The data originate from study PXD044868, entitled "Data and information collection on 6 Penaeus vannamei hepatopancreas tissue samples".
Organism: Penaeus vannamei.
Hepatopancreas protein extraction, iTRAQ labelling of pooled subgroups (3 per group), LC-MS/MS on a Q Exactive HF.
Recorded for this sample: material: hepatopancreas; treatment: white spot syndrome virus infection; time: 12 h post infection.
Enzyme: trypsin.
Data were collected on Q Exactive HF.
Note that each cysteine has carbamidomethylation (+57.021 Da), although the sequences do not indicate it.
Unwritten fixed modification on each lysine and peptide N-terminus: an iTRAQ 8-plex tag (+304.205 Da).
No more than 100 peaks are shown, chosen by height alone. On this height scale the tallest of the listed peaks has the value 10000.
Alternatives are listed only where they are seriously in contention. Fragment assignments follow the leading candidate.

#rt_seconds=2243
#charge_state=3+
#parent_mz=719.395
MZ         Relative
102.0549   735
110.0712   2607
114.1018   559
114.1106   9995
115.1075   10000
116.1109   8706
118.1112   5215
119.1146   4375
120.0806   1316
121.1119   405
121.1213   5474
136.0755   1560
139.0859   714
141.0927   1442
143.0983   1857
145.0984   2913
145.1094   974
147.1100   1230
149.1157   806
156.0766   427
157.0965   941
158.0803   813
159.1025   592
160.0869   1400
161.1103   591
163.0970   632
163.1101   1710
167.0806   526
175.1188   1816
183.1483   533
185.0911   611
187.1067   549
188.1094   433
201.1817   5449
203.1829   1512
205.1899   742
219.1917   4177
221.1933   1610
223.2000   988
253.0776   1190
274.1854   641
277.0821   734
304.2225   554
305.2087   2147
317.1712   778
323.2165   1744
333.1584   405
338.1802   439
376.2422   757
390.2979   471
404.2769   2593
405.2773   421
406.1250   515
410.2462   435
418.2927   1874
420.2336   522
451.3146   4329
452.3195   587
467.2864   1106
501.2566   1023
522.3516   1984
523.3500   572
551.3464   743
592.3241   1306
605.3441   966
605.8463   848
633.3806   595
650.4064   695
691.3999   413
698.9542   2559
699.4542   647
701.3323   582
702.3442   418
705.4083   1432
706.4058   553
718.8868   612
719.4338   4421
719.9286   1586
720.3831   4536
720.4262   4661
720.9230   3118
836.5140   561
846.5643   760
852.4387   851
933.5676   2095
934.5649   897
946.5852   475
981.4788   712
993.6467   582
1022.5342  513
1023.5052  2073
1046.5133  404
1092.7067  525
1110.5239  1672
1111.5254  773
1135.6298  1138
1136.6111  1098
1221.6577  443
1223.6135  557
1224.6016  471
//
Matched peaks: 115.1075 (reporter ion), 114.1106 (reporter ion), 116.1109 (reporter ion), 121.1213 (reporter ion), 118.1112 (reporter ion), 119.1146 (reporter ion), 451.3146 (y1), 305.2087 (whole tag), 933.5676 (y6), 522.3516 (y2), 1110.5239 (b7), 705.4083 (b4), 592.3241 (b3), 467.2864 (y6^2), 934.5649 (y6 isotope), 852.4387 (b5), 1111.5254 (b7 isotope), 102.0549 (Imm-E), 981.4788 (b6), 650.4064 (y3), 633.3806 (y3-NH3), 452.3195 (y1 isotope), 523.3500 (y2 isotope), 836.5140 (y5), 114.1018 (reporter ion), 1223.6135 (b8), 706.4058 (b4 isotope), 410.2462 (y5-NH3^2), 121.1119 (reporter ion)
Candidates:
1. GTEIM(ox)EEIPSVQAK [confident]
Modifications: oxidation on M5; Formula: C79[13C]14H158N22[15N]2O31S; Calculated monoisotopic mass: 2155.1656 Da; Explained intensity: 43%; Observed mass: 2155.163 Da; Order not fixed by the main ion series: G1-E3, S10-V11